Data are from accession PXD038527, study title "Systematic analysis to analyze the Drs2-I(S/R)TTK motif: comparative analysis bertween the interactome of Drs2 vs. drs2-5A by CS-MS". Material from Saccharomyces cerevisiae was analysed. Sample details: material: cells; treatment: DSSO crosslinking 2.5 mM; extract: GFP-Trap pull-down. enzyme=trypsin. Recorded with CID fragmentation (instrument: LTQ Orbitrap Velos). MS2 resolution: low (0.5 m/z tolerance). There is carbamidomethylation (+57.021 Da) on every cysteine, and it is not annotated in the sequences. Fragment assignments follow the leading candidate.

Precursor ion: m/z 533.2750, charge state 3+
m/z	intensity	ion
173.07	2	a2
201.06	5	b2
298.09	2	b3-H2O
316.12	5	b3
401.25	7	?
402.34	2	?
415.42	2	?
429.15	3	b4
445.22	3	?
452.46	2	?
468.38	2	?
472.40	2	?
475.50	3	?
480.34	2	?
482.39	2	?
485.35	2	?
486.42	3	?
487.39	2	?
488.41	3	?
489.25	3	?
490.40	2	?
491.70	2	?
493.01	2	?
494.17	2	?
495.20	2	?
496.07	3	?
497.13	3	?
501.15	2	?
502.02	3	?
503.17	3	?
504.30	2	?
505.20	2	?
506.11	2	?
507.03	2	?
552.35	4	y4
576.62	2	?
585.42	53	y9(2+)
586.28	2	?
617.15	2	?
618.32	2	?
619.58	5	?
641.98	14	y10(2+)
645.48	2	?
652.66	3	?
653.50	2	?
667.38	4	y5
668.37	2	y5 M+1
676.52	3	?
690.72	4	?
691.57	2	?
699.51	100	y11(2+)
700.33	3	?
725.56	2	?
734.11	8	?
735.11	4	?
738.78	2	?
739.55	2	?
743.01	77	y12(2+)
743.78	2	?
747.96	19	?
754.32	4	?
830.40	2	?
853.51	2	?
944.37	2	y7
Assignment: LSDIPKNYDEIYK
Match probability: 99%
Mods: none
Calculated mass: 1596.8035 Da
Explained intensity: 65%
Backbone bonds with an ion: 7 of 12
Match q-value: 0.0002
Protein's organism: Saccharomyces cerevisiae
Precursor neutral mass: 1596.803 Da